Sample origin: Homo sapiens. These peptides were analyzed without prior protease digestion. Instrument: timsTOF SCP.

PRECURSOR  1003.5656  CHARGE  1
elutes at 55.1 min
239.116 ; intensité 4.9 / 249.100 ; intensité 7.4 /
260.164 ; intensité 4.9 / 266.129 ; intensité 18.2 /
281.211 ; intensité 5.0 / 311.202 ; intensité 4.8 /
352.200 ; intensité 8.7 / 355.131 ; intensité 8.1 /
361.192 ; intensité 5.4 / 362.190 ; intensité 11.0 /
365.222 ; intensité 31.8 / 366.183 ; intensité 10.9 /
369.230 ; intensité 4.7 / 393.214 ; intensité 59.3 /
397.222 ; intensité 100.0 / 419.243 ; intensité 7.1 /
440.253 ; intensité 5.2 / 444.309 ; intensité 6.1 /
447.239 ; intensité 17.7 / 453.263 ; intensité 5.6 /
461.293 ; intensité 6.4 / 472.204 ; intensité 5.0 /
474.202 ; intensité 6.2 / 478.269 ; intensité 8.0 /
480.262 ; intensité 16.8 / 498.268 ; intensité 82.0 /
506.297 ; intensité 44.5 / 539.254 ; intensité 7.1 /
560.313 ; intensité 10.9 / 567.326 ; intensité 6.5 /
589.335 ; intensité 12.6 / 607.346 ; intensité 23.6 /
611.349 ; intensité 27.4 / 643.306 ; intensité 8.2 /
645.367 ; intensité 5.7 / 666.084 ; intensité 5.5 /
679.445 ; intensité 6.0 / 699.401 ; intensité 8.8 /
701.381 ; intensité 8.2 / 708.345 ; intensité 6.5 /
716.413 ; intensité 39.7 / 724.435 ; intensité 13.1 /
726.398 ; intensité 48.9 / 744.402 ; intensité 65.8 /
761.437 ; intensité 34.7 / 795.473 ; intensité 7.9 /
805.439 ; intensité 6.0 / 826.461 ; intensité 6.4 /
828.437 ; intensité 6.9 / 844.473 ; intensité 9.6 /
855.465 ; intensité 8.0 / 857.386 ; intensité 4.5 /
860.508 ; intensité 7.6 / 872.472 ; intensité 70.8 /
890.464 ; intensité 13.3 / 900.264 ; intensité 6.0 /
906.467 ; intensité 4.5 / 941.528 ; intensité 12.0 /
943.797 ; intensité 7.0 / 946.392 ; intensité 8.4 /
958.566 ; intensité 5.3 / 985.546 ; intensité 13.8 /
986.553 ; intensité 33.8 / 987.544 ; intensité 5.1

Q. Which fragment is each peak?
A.
260.164 → y2 +QL
397.222 → y3 +H
498.268 → y4 +T
611.349 → y5 +L
724.435 → y6 +L
795.473 → y7 +A
393.214 → b4
506.297 → b5 +L
607.346 → b6 +T
744.402 → b7 +H
872.472 → b8 +Q
480.262 → y4-H2O
589.335 → b6-H2O
726.398 → b7-H2O
365.222 → a4
716.413 → a7
844.473 → a8
985.546 → prec-H2O
239.116 → internal TH
266.129 → internal HQ
352.200 → internal LTH

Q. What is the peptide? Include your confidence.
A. (pyro)-QPALLTHQL 99%

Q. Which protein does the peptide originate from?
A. Serine/threonine-protein kinase SIK3 (SIK3, Q9Y2K2), residues 714 to 722.

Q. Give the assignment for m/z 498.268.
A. The ion at m/z 498.268 is y4, corresponding to the last 4 residues (THQL), charge 1+.

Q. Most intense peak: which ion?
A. At m/z 397.222: y3, corresponding to the last 3 residues (HQL), charge 1+.